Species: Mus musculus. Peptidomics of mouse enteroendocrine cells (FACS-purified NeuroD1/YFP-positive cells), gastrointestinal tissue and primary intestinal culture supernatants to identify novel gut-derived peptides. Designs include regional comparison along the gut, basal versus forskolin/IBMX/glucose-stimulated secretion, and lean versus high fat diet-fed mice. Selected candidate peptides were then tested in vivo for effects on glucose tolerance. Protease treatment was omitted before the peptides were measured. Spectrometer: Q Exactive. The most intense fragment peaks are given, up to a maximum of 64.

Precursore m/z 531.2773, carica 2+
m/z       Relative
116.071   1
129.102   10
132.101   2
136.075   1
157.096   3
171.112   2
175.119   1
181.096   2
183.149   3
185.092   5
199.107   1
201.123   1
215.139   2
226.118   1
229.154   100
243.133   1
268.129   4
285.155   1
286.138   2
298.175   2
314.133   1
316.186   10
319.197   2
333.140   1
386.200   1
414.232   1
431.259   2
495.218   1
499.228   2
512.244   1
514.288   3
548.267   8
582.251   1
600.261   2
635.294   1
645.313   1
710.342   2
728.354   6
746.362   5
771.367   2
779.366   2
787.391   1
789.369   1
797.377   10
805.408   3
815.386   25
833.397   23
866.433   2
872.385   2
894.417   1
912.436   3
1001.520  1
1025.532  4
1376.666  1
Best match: KSSTGSPTSPI
Reliability: very strong
Elemental formula: C44H76N12O18; Monoisotopic mass: 1060.5401 Da; Share of listed intensity explained: 73%; Cleavages seen: 5 of 10
Marked peaks: 132.10 -> y(1) +I, 229.15 -> y(2) +P, 316.19 -> y(3) +S, 514.29 -> y(5) +PT, 548.27 -> b(6), 645.31 -> b(7) +P, 746.36 -> b(8) +T, 833.40 -> b(9) +S, 298.18 -> y(3)-H2O, 199.11 -> b(2)-NH3, 285.16 -> b(3)-H2O, 286.14 -> b(3)-NH3, 386.20 -> b(4)-H2O, 728.35 -> b(8)-H2O, 815.39 -> b(9)-H2O, 912.44 -> b(10)-H2O, 157.10 -> int(SP-CO), 185.09 -> int(SP), 333.14 -> int(SSTG)